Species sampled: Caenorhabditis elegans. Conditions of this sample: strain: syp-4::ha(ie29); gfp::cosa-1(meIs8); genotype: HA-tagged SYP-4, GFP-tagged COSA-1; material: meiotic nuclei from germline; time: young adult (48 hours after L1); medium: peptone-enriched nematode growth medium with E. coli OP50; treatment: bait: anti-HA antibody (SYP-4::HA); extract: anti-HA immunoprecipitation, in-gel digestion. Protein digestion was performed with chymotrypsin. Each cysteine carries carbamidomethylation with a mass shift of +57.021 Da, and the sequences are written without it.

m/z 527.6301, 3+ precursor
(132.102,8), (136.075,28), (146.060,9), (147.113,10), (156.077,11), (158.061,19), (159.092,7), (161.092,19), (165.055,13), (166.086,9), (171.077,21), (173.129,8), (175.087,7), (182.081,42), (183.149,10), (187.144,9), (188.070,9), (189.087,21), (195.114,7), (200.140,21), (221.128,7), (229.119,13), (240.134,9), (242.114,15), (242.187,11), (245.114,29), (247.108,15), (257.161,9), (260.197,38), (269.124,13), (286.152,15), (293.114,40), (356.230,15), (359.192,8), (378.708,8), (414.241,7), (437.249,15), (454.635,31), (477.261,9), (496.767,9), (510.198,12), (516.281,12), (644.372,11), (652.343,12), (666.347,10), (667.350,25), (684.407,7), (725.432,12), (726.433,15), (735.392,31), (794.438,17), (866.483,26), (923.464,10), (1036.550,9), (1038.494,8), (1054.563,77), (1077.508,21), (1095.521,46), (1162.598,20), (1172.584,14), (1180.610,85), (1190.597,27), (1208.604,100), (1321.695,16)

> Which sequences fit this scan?
ERPKSHSTDGLIKL
Certainty: 99%
Close rivals: none in contention

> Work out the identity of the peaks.
m/z 132.102: y1
m/z 187.144: y3++
m/z 242.187: y2-H2O
m/z 260.197: y2
m/z 269.124: b2-NH3
m/z 286.152: b2
m/z 359.192: b6-H2O++
m/z 652.343: b12-H2O++
m/z 735.392: b6
m/z 923.464: b8
m/z 1038.494: b9
m/z 1077.508: b10-H2O
m/z 1095.521: b10
m/z 1180.610: a11
m/z 1190.597: b11-H2O
m/z 1208.604: b11
m/z 1321.695: b12

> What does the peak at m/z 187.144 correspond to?
The m/z 187.144 peak is y3++, meaning the last 3 residues (IKL), charge 2+.

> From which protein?
Probable citrate synthase, mitochondrial (cts-1, P34575), residues 449 to 462.